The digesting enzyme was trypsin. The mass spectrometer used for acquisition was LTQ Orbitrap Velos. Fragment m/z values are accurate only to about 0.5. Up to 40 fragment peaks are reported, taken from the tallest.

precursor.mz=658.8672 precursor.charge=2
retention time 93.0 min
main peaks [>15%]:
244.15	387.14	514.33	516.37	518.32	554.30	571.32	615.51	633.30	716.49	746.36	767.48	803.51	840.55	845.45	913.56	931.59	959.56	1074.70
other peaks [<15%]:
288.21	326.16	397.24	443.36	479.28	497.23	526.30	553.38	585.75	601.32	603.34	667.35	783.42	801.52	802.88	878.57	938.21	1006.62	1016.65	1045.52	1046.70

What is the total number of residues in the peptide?
A total of 12 residues.

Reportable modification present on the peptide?
Modifications to report: none.

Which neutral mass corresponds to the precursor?
1315.720 Da, calculated as (m/z − 1.00728) × 2.

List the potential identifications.
ASLNQSTVEVLR (very strong, 99%)

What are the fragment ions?
244.15,a3
288.21,y2
497.23,b5-NH3
514.33,b5
516.37,y4
601.32,b6
615.51,y5
716.49,y6
783.42,b8-H2O
801.52,b8
803.51,y7
913.56,y8-H2O or b9-NH3
931.59,y8
1045.52,y9

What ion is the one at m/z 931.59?
The annotation at m/z 931.59 is y8, which stands for the last 8 residues (QSTVEVLR), charge 1+.

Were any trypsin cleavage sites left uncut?
Zero missed sites.

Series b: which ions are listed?
b5, b6 and b8.

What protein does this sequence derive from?
SPFH domain / Band 7 family protein (CGC21_9725, E9B8J4), residues 175 to 186 (shared; other genes: 3).